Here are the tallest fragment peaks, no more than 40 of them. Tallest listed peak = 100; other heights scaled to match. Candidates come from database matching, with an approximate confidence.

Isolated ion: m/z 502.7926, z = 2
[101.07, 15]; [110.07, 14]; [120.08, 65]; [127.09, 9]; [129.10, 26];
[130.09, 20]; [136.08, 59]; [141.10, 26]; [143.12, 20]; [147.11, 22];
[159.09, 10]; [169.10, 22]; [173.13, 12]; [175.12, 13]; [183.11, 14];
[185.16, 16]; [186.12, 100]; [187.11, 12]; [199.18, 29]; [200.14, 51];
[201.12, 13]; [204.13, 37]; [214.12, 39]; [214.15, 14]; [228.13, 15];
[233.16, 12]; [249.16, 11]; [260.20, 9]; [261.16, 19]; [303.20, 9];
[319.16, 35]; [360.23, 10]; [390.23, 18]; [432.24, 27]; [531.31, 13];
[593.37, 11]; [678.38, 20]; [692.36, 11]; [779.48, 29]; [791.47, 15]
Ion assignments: a2 = 186.12, immonium F = 120.08, b2 = 214.12, y2 = 319.16, y3 = 432.24, y1-H2O = 129.10, y1 = 147.11, y5 = 678.38, y1-NH3 = 130.09, y6 = 791.47, y4 = 531.31, int VIF = 360.23
Peptide: NVIFVID(+57.02)K
Match confidence: toss-up
Competing matches: NVIFVIDK(+57.02) - long shot
Measured neutral mass: 1003.571 Da

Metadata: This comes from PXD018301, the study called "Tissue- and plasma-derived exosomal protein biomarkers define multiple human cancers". The study's record names Homo sapiens and Mus musculus. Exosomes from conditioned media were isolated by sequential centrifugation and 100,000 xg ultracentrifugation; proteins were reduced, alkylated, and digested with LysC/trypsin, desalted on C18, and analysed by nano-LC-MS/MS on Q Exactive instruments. Sample conditions: strain: 4T1 (breast cancer cell line); material: exosomes from cell culture supernatant; extract: sequential ultracentrifugation, tryptic digest. Protease for the digest: trypsin. Tandem mass spectra were obtained by HCD.